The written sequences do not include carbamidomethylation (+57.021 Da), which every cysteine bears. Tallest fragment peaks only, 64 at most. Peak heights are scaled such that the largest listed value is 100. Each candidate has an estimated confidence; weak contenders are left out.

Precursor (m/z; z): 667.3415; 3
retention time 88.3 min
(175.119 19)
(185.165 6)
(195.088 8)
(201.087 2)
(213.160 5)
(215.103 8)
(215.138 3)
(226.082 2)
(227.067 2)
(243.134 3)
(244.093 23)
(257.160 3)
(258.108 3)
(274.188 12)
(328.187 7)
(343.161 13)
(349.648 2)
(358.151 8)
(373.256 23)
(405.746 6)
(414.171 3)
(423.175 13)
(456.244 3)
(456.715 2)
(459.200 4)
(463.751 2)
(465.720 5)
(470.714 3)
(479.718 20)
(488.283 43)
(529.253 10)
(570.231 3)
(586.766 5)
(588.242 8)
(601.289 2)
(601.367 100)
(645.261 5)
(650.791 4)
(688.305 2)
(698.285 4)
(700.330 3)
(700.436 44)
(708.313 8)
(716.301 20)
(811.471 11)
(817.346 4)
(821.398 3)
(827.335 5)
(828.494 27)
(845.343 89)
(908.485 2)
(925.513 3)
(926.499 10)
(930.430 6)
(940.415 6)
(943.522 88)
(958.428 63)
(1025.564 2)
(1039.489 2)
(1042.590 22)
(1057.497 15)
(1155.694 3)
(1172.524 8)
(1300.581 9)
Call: GHYTEGAELVDQVLDVVR
Chance of being right: 99%
Other possibilities: nothing close
Modified residues: none
Chemical formula: C87H138N24O30
Share of listed intensity explained: 97%
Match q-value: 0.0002
Residues whose order the peaks leave open: G1-H2
Peaks accounted for: y5 = 601.37; b8 = 845.34; y8 = 943.52; b9 = 958.43; y6 = 700.44; y4 = 488.28; y7 = 828.49; y3 = 373.26; internal-DQ = 244.09; y9 = 1042.59; b7 = 716.30; b9++ = 479.72; y1 = 175.12; b10 = 1057.50; b8++ = 423.18; internal-VDQ = 343.16; y2 = 274.19; y7-NH3 = 811.47; b10++ = 529.25; y8-NH3 = 926.50; b12 = 1300.58; b11 = 1172.52; b2 = 195.09; b3 = 358.15; internal-VD = 215.10; b5 = 588.24; internal-LVD = 328.19; b9-H2O = 940.42; a9 = 930.43; y7-H2O++ = 405.75; internal-LV-CO = 185.17; b11++ = 586.77; b6 = 645.26; b8-H2O = 827.34; internal-LV = 213.16; b4 = 459.20; a8 = 817.35; b12++ = 650.79; b7-H2O = 698.29; internal-LVDQ = 456.24; b13++ = 700.33; b9-H2O++ = 470.71; internal-EL = 243.13; internal-EGA = 258.11; internal-EL-CO = 215.14; y2-NH3 = 257.16; b8-H2O++ = 414.17; y8-H2O = 925.51; b5-H2O = 570.23; y9-NH3 = 1025.56; a7 = 688.31; y8-NH3++ = 463.75; b10-H2O = 1039.49; b7-H2O++ = 349.65; internal-AE = 201.09

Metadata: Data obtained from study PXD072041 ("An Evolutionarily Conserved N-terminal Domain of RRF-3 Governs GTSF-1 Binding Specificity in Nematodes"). Organisms in this study: Caenorhabditis briggsae and Pristionchus pacificus. The sample: material: whole animals (gravid adults); genotype: wild type; treatment: IgG control (rabbit IgG); time: adult; extract: immunoprecipitation. For digestion, trypsin was used. Instrument and fragmentation method: Q Exactive Plus, HCD.